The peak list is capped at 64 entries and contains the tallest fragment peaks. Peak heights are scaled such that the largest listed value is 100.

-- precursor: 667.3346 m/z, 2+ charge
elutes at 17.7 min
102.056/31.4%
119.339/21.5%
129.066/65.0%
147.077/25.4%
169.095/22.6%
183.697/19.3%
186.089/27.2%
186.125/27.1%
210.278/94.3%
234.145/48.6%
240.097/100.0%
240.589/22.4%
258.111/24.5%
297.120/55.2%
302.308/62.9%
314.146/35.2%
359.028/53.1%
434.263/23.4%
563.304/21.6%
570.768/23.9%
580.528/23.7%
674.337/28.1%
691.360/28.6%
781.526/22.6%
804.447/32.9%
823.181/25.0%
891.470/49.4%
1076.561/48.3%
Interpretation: EQGQSLQESISK (confidence 99%)
PTMs: none
Elemental formula: C54H92N16O23
Calculated mass: 1332.6521 Da
Mass error: +1.9 ppm
Neutral mass: 1332.655 Da
Assigned peaks: 234.15 (y2), 434.26 (y4), 563.30 (y5), 691.36 (y6), 804.45 (y7), 891.47 (y8), 1076.56 (y10), 258.11 (b2), 674.34 (y6-NH3), 240.10 (b2-H2O), 297.12 (b3-H2O), 102.06 (a1), 186.09 (internal QG), 314.15 (internal QGQ)

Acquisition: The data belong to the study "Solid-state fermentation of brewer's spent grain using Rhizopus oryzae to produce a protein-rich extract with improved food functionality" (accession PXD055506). The study's record names Hordeum vulgare and Rhizopus arrhizus. Sample details: treatment: solid-state fermentation with Rhizopus oryzae; material: brewer's spent grain. The proteins were cleaved with trypsin. How were the spectra acquired? On Q Exactive HF, using HCD.